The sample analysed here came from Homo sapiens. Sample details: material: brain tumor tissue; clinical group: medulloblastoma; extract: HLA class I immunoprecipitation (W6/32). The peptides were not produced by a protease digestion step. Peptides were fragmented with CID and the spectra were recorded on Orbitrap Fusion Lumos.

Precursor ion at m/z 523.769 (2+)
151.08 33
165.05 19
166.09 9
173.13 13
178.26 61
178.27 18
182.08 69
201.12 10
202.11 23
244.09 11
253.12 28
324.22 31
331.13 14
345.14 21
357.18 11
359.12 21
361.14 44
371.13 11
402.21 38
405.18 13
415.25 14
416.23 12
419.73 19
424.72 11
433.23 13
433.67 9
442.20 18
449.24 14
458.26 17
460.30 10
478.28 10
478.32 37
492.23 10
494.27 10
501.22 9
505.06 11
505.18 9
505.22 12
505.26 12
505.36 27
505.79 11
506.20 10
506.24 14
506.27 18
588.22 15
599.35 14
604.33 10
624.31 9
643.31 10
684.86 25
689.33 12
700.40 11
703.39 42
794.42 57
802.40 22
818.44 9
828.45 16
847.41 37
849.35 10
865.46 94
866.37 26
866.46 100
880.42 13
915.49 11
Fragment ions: 182.08: y1 +Y, 253.12: y2 +A, 624.31: b5, 794.42: b7 +GL, 865.46: b8 +A, 433.23: b8^2, 866.46: b8 iso1
Interpretation: KFYNAGLAY
P(correct): 99%
Modified residues: none
Monoisotopic mass: 1045.5233 Da
Intensity explained: 27%
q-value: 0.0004
Taxon: Homo sapiens
Observed mass: 1045.523 Da
Residues whose order the peaks leave open: K1-A5, G6-L7
Probable co-eluting peptide: NEIDVHTAF (2+, m/z 523.25): 166.09: y1, 244.09: b2, 357.18: b3, 689.33: y6, 802.40: y7, 880.42: b8